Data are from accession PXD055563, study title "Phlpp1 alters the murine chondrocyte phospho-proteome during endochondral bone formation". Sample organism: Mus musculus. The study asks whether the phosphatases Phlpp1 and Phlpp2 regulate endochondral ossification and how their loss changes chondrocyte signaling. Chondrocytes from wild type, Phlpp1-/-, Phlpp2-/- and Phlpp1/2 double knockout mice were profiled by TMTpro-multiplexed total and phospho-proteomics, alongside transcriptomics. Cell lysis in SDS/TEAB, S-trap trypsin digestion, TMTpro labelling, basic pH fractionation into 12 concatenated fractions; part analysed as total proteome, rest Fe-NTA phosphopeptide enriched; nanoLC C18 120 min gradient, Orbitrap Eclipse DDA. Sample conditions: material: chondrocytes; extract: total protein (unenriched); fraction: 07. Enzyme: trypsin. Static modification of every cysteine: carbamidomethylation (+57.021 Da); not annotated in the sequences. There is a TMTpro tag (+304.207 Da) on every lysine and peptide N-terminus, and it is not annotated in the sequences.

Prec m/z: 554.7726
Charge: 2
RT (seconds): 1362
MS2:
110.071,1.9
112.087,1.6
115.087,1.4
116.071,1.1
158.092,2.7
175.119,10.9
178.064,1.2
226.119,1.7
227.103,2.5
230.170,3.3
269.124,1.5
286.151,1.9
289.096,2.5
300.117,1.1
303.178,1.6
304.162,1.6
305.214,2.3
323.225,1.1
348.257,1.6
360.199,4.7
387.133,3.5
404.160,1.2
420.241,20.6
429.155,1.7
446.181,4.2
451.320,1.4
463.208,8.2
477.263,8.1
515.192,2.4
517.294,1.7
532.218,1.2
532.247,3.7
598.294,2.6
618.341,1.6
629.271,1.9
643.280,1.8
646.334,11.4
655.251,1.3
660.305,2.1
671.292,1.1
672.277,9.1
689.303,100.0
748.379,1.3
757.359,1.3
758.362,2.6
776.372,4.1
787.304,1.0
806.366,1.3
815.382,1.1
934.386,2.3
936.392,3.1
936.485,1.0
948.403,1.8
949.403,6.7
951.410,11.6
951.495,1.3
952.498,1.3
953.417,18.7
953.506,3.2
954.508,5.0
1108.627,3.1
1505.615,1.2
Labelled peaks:
112.087  Imm-R-NH3
158.092  y1-NH3+
175.119  y1+
227.103  internal-PE
286.151  y3-NH3+
289.096  internal-CGA
303.178  y3+
305.214  cleaved tag
387.133  internal-PEC
420.241  b1+
446.181  y4-NH3+
463.208  y4+
515.192  internal-PECGA
517.294  b2+
618.341  a3+
646.334  b3+
671.292  y6-H2O+
672.277  y6-NH3+
689.303  y6+
806.366  b4+
Rank 1: N(+0.98)PECGAR (0.65); else N(+0.98)EPCGAR (0.10)
Two adjacent residues could be the other way round.
Neutral mass: 1107.531 Da